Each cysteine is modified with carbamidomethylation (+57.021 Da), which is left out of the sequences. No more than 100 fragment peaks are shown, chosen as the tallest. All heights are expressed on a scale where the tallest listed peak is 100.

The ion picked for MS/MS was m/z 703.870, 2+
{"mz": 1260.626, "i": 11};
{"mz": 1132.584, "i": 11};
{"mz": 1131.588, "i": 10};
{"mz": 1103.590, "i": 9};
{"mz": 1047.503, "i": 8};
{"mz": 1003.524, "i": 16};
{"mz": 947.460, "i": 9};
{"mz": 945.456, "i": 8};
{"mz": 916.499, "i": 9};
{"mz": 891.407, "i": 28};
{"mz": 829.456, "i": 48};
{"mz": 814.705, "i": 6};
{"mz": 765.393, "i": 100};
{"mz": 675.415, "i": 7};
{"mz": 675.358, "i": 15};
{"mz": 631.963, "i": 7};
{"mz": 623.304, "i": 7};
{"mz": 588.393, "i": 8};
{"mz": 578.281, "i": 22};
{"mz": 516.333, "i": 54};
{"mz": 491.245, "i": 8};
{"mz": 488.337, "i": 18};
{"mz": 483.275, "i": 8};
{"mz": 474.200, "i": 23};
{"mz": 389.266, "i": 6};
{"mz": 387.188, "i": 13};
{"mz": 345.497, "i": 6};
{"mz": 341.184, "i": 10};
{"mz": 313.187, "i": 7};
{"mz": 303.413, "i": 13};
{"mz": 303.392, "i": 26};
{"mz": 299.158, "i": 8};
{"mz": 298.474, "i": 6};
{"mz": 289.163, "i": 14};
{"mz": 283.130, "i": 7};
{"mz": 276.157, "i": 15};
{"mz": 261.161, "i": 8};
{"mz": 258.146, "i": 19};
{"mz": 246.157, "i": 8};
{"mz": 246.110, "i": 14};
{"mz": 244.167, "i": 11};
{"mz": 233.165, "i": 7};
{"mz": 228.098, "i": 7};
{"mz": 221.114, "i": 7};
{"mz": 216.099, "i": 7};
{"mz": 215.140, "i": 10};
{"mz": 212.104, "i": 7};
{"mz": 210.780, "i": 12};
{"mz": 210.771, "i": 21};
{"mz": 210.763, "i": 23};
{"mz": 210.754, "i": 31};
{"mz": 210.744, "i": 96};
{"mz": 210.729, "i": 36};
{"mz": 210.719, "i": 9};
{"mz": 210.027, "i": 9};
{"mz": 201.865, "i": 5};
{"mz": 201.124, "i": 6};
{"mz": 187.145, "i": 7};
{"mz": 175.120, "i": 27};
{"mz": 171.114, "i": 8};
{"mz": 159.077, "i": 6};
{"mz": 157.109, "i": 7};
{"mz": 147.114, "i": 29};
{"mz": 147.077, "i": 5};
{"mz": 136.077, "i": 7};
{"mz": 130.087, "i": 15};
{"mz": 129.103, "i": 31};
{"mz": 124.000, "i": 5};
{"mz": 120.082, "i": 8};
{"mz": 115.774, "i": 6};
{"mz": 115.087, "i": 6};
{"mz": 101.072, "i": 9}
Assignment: RFIVPTDSSQEK
Conf.: 99%
Mods: none
Calculated monoisotopic mass: 1405.7201 Da
Cleavages seen: 6 of 11
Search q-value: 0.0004
Source protein: GM01519p (Pld3, Q9VIF2)
Species: Drosophila melanogaster
Order not shown by the fragments: R1-V4, P5-D7
Assignments: 147.114 y1, 276.157 y2, 491.245 y4, 578.281 y5, 891.407 y8, 516.333 b4, 829.456 b7, 916.499 b8, 1003.524 b9, 1131.588 b10, 1260.626 b11, 129.103 y1-H2O, 130.087 y1-NH3, 258.146 y2-H2O, 387.188 y3-NH3, 389.266 a3, 488.337 a4, 1103.590 a10, 101.072 Imm-Q, 120.082 Imm-F, 1132.584 b10 isotope

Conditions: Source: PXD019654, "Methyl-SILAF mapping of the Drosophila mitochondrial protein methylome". The sample derives from Drosophila melanogaster. Proteins were proteolysed with trypsin. Fragmentation by HCD.